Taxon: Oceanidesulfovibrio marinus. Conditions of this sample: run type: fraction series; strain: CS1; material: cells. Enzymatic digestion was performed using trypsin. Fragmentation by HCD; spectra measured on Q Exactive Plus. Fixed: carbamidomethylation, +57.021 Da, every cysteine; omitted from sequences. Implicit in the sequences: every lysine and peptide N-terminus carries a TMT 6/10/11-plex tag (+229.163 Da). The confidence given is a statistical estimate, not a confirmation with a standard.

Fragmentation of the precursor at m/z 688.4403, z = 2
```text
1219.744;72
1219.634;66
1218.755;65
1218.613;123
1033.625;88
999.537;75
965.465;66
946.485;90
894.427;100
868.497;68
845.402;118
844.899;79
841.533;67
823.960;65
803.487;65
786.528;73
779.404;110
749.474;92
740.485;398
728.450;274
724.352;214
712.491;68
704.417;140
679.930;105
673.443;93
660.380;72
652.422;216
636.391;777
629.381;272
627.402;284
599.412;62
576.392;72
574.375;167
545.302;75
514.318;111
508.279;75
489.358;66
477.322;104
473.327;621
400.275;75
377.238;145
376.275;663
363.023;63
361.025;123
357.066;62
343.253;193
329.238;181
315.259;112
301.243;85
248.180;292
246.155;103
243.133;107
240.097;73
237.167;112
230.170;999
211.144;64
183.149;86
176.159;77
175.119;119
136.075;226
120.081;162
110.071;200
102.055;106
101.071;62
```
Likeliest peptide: IGNLIPYK (prob. 98%)
Modified residues: only the fixed ones; Chemical formula: C60[13C]8H112N12[15N]2O15; Calculated monoisotopic mass: 1374.8641 Da; Precursor error: +1.4 ppm; Share of listed intensity explained: 41%; Backbone bonds with an ion: 6 of 7; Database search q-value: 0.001; Precursor neutral mass: 1374.866 Da; Residues the ladder does not order: P6-Y7
Annotated peaks:
230.170 → intact tag
636.391 → y_3
376.275 → y_1
740.485 → b_5
627.402 → b_4
136.075 → Imm-Y
343.253 → b_1
315.259 → a_1
514.318 → b_3
679.930 → p-NH3^2
749.474 → y_4
1033.625 → y_7
400.275 → b_2
712.491 → a_5
Probably mixed in: FMTDYLK (2+, m/z 688.39): y_2 489.358, b_2 508.279, y_3 652.422, b_4 724.352, y_5 868.497, y_6 999.537